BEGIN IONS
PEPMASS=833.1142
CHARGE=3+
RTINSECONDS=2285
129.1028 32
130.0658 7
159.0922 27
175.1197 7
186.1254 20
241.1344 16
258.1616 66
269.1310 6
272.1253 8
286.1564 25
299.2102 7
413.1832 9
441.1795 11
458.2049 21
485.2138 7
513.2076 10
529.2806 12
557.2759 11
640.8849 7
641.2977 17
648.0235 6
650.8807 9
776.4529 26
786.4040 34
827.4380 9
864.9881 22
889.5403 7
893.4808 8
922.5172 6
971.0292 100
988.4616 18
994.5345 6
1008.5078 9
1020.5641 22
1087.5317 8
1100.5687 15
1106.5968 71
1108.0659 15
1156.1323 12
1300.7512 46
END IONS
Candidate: WVGDVPDGGWKPGEKLPFIMIR (confidence 0.90)
Molecular formula: C118H177N29O29S | Calculated monoisotopic mass: 2496.2988 Da | Precursor mass error: +8.8 ppm | Explained intensity: 65% | Bond coverage: 9 of 21 | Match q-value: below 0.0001 | From protein: Formate dehydrogenase, alpha subunit, selenocysteine-containing (fdnG-2, Q728X0) | Taxon: Nitratidesulfovibrio vulgaris
Ion assignments:
159.0922: immonium W
175.1197: y1
258.1616: a2
272.1253: int. VGD
286.1564: b2
458.2049: b4
529.2806: a5
557.2759: b5
650.8807: y11++
776.4529: y6
827.4380: prec-NH3+++
864.9881: y15++
889.5403: y7
971.0292: y17++
1020.5641: y18++
1106.5968: y20++
1156.1323: y21++
1300.7512: y11

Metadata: Species listed for the study: Nitratidesulfovibrio vulgaris str. Hildenborough and Methanococcus maripaludis S2. Sample details: material: whole cells; medium: CCMA medium, anaerobic, 37 °C; time: stationary phase. The digesting enzyme was trypsin. Mass spectrometer Orbitrap Exploris 480, fragmentation HCD.